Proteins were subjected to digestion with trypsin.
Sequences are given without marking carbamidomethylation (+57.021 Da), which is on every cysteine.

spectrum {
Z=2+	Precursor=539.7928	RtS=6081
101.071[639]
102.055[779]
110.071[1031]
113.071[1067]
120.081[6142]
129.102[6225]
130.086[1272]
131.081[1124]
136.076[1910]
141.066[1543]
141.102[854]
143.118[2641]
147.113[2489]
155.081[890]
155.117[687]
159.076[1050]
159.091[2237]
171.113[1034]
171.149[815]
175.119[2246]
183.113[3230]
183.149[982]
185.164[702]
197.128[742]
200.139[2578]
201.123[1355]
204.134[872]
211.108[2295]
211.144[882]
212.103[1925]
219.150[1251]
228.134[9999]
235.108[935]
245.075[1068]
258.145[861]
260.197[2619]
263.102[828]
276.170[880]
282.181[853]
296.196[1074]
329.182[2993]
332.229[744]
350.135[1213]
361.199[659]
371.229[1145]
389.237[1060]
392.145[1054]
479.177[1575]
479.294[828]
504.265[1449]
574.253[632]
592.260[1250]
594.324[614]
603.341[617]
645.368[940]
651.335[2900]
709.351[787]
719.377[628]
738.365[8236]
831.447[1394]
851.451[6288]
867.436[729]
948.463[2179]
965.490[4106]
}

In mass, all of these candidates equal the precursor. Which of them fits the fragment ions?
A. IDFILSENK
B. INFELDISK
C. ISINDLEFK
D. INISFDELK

D (INISFDELK). Totals of matched b and y ions: 2 for A, 4 for B, 4 for C and 9 for D.

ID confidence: confident
Explained peaks:
| m/z | ion |
|---|---|
| 102.055 | immonium E |
| 120.081 | immonium F |
| 129.102 | y(1)-H2O |
| 130.086 | y(1)-NH3 |
| 147.113 | y(1) |
| 183.113 | internal IS-H2O |
| 200.139 | a(2) |
| 201.123 | internal IS |
| 211.108 | b(2)-NH3 |
| 228.134 | b(2) |
| 235.108 | internal SF |
| 245.075 | internal DE |
| 260.197 | y(2) |
| 263.102 | internal FD |
| 350.135 | internal SFD |
| 371.229 | y(3)-H2O |
| 389.237 | y(3) |
| 392.145 | internal FDE |
| 479.177 | internal SFDE |
| 504.265 | y(4) |
| 651.335 | y(5) |
| 738.365 | y(6) |
| 851.451 | y(7) |
| 948.463 | y(8)-NH3 |
| 965.490 | y(8) |